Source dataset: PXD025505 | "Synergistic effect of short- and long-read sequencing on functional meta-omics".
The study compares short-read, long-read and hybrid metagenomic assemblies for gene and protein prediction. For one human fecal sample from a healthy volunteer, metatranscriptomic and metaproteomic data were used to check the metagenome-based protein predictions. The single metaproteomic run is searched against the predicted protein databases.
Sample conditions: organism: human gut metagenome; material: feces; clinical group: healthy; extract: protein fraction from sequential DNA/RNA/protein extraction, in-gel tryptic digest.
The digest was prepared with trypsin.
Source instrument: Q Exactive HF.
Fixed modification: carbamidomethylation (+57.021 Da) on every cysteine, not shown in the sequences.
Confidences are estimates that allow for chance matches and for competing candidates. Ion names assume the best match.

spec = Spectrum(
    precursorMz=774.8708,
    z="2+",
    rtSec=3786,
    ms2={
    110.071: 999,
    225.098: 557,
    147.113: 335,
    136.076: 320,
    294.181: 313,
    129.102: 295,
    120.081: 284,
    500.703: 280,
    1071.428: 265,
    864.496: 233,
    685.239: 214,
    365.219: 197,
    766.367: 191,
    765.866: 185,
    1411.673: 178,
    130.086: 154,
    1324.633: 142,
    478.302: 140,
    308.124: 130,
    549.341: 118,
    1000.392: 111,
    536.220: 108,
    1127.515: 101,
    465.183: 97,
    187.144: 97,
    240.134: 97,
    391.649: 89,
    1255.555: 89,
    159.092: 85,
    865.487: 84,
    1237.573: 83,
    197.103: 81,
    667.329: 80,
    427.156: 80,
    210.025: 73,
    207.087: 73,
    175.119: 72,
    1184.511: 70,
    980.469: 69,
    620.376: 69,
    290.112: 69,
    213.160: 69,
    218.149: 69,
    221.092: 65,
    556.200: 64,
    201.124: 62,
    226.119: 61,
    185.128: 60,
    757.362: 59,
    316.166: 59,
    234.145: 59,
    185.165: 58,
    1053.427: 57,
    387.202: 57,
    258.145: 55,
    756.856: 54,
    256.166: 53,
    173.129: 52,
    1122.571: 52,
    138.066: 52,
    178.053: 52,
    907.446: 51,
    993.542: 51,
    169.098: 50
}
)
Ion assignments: immonium H (110.071), immonium F (120.081), y(1)-H2O (129.102), y(1)-NH3 (130.086), y(1) (147.113), int AL (185.128), a(2) (197.103), b(2)-H2O (207.087), b(2) (225.098), int AAL (256.166), y(2) (294.181), int PFA (316.166), y(3) (365.219), int PFAA (387.202), b(7)²⁺ (391.649), b(4) (427.156), b(8)²⁺ (465.183), y(4) (478.302), b(9)²⁺ (500.703), b(10)²⁺ (536.220), y(5) (549.341), b(5) (556.200), y(6) (620.376), b(6) (685.239), precursor-H2O²⁺ (765.866), precursor-NH3²⁺ (766.367), y(8) (864.496), y(9) (993.542), b(9) (1000.392), b(10)-H2O (1053.427), b(10) (1071.428), y(10) (1122.571), b(11) (1184.511), b(12) (1255.555), y(12) (1324.633), y(13) (1411.673)
Leading candidate: HSSDEEPFAALAFK
Estimated confidence: 99%
Error: +0.9 ppm
Cleavages seen: 12 of 13
Residues whose order the peaks leave open: S3-D4